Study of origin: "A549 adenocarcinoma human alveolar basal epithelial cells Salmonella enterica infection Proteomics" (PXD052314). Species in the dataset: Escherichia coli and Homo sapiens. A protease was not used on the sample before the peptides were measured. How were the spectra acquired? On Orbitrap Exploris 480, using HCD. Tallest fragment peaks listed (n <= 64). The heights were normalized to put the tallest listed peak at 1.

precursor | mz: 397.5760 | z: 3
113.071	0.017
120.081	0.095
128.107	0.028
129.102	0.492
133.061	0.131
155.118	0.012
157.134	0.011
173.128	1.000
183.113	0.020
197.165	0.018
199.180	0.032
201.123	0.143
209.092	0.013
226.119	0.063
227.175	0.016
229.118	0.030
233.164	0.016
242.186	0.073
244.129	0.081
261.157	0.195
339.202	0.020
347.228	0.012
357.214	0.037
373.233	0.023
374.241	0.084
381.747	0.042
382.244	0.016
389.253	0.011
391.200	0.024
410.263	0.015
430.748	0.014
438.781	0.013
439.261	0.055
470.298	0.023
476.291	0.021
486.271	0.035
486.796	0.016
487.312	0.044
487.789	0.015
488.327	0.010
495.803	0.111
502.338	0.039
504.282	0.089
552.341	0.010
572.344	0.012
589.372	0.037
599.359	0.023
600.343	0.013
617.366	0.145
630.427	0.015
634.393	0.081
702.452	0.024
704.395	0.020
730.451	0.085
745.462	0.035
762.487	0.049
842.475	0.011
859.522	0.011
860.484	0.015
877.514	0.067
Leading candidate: SLLDKFLIKN
Confidence: 99%
Elemental formula: C56H95N13O15 | Theoretical neutral mass: 1189.7071 Da | Error: -0.7 ppm | Share of listed intensity explained: 72% | Precursor neutral mass: 1189.706 Da | Stretches of unproven order: none
Explained peaks: 133.061: y1 | 261.157: y2 | 374.241: y3 | 634.393: y5 | 762.487: y6 | 381.747: y6^2 | 877.514: y7 | 439.261: y7^2 | 495.803: y8^2 | 552.341: y9^2 | 201.123: b2 | 704.395: b6 | 244.129: y2-17 | 357.214: y3-17 | 470.298: y4-17 | 617.366: y5-17 | 745.462: y6-17 | 373.233: y6-17^2 | 860.484: y7-17 | 430.748: y7-17^2 | 486.796: y8-18^2 | 183.113: b2-18 | 173.128: a2 | 199.180: int(LL-28) | 227.175: int(LL) | 229.118: int(LD) | 242.186: int(IK) | 389.253: int(KFL) | 391.200: int(DKF) | 502.338: int(KFLI) | 504.282: int(LDKF) | 120.081: immonium F